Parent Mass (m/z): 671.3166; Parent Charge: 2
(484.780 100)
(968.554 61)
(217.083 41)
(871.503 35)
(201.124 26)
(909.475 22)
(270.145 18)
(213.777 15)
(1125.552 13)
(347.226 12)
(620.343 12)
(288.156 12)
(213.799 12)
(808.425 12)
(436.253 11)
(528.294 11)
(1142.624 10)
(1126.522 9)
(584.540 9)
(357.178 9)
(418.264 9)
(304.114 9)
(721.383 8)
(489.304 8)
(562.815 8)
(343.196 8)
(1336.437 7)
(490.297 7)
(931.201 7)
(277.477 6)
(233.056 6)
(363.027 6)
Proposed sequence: SESETSTMAAK[Lactyl]K
Chance of being right: 90%
Competing matches: none close
Modifications: lactylation on K11
Chemical formula: C53H92N14O24S
Calculated mass: 1340.6130 Da
Intensity explained: 28%
Bond coverage: 9 of 11
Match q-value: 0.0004
From protein: Protein ARK2N (ARK2N, Q96B23)
Position in protein: 145-156
Order not fixed by the main ion series: S1-E2, K11-K12
Identified fragments: 347.226 y2+, 418.264 y3+, 489.304 y4+, 620.343 y5+, 721.383 y6+, 808.425 y7+, 909.475 y8+, 1125.552 y10+, 217.083 b2+, 304.114 b3+, 343.196 internal AAK[Lactyl]

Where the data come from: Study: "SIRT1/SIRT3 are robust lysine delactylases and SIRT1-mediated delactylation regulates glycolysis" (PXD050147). This sample is of Homo sapiens origin. Recorded for this sample: strain: HepG2; material: cells; health: hepatoblastoma; genotype: SIRT1 knockout; extract: lysine lactylation peptide enrichment (pan anti-Kla). Protease for the digest: trypsin. The fragmentation method was HCD, and the measurements were made on Q Exactive HF.